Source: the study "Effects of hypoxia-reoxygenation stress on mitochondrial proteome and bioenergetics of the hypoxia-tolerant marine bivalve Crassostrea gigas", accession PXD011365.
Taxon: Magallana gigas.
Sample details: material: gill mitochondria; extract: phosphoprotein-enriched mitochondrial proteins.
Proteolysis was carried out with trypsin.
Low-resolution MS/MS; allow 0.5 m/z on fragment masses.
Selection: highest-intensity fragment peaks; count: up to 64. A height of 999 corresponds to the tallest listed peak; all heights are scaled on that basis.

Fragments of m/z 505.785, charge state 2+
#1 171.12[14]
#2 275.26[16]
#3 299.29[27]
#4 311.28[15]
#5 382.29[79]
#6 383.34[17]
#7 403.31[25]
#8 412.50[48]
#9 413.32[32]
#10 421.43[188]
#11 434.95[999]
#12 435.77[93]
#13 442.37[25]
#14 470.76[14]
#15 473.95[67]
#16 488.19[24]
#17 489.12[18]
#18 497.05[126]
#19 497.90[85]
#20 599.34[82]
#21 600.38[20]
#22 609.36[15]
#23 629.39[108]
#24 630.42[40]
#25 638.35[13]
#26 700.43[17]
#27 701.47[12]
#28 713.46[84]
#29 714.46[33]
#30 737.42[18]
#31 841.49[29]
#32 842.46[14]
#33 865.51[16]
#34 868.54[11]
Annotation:
275.26  y2 +QK
629.39  y6
434.95  y9^2 +PAA
382.29  b5
497.05  precursor-H2O^2
383.34  b5 iso1
630.42  y6 iso1
Potential peptides:
1. AAPAAPSAVQK (secure)
Modified residues: none
Chemical formula: C44H75N13O14
Theoretical neutral mass: 1009.5556 Da
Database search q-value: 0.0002
Order not fixed by the main ion series: P3-A5, P6-V9, Q10-K11